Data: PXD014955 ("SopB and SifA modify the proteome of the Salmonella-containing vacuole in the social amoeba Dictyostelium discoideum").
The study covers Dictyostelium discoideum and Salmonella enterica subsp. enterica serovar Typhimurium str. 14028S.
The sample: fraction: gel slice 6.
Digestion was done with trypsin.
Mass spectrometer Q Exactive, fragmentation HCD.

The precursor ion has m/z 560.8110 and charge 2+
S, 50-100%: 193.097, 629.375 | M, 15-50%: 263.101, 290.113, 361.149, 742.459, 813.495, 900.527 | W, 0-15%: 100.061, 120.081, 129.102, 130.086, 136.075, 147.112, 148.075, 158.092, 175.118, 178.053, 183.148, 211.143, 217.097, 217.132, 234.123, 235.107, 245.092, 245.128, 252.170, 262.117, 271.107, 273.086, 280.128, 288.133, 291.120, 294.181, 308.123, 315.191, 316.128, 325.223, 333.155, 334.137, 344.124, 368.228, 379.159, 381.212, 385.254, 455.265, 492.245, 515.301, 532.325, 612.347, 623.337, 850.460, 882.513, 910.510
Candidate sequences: {"[Carbamidomethyl]-YSALPFPLR": 0.90}
Theoretical neutral mass: 1119.6077 Da
Precursor mass error: -0.2 ppm
Intensity explained: 80%
Protein match: Proliferation-associated protein A (prlA, Q1ZXG4)
Location: 277-285
Residues the ladder does not order: P7-L8
Marked peaks: 120.08 is Imm-F, 136.08 is Imm-Y, 158.09 is y1-NH3, 175.12 is y1, 183.15 is int(LP-CO), 193.10 is a1, 211.14 is int(LP), 217.13 is int(PF-CO), 245.13 is int(PF), 280.13 is a2, 290.11 is b2-H2O, 308.12 is b2, 315.19 is y5 2+, 361.15 is b3-H2O, 368.23 is y3-NH3, 379.16 is b3, 385.25 is y3, 455.27 is int(LPFP), 492.25 is b4, 515.30 is y4-NH3, 532.33 is y4, 612.35 is y5-NH3, 629.38 is y5, 742.46 is y6, 813.50 is y7, 882.51 is y8-H2O, 900.53 is y8